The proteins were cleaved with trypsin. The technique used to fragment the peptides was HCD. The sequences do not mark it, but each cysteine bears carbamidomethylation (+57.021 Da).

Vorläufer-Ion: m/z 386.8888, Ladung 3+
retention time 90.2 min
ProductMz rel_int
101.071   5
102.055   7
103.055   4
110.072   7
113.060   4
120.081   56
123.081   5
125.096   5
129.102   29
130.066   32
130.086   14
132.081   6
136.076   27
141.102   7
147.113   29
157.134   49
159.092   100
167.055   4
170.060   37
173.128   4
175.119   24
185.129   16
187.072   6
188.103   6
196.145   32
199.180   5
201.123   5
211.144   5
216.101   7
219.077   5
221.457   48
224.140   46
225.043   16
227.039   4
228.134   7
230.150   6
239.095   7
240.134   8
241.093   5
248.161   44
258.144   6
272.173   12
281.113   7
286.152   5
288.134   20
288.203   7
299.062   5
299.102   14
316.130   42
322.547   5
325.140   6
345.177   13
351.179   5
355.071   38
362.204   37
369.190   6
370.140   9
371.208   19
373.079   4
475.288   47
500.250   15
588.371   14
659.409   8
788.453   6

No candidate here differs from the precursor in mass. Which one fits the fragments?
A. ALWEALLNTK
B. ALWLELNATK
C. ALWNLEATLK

A = ALWEALLNTK. Totals of matched b and y ions: 10 for A, 5 for B and 4 for C.

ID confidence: 99%
Annotation: 102.055 (imm E) | 129.102 (y1-H2O) | 130.086 (y1-NH3) | 147.113 (y1) | 157.134 (a2) | 159.092 (imm W) | 185.129 (b2) | 230.150 (y2-H2O) | 248.161 (y2) | 345.177 (y3-NH3) | 362.204 (y3) | 371.208 (b3) | 475.288 (y4) | 500.250 (b4) | 588.371 (y5) | 659.409 (y6) | 788.453 (y7)